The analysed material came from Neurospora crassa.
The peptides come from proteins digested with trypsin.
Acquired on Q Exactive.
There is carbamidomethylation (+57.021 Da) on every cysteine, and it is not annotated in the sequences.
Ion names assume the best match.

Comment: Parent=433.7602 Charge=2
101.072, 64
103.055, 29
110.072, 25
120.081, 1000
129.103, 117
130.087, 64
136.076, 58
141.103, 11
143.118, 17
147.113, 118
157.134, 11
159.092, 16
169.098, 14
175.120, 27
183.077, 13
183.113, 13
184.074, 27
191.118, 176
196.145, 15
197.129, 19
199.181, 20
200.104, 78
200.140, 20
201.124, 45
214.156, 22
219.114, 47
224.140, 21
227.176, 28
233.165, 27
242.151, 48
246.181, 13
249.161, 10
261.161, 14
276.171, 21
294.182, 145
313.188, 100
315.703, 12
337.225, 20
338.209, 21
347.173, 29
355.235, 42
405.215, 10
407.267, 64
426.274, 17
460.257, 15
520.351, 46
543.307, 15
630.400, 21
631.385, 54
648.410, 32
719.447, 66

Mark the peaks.
147.11 y1 +K
294.18 y2 +F
407.27 y3 +L
520.35 y4 +L
648.41 y5 +Q
719.45 y6 +A
219.11 b2 +FA
347.17 b3 +Q
460.26 b4 +L
129.10 y1-H2O
130.09 y1-NH3
276.17 y2-H2O
631.39 y5-NH3
191.12 a2
199.18 LL-CO internal
200.10 AQ internal
214.16 QL-CO internal
227.18 LL internal
233.17 LF-CO internal
242.15 QL internal
261.16 LF internal
313.19 AQL internal
355.24 QLL internal
426.27 AQLL internal
101.07 immonium Q
120.08 immonium F

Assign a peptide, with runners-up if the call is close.
FAQLLFK
P(correct): 0.99

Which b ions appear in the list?
b2, b3 and b4.

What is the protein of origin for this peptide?
Peptidase S59 domain-containing protein (NCU04784, Q7S6Q1), residues 1715 to 1721.

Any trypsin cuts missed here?
There are none.

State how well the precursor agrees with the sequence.
Calc. m/z 433.7604, error -0.4 ppm.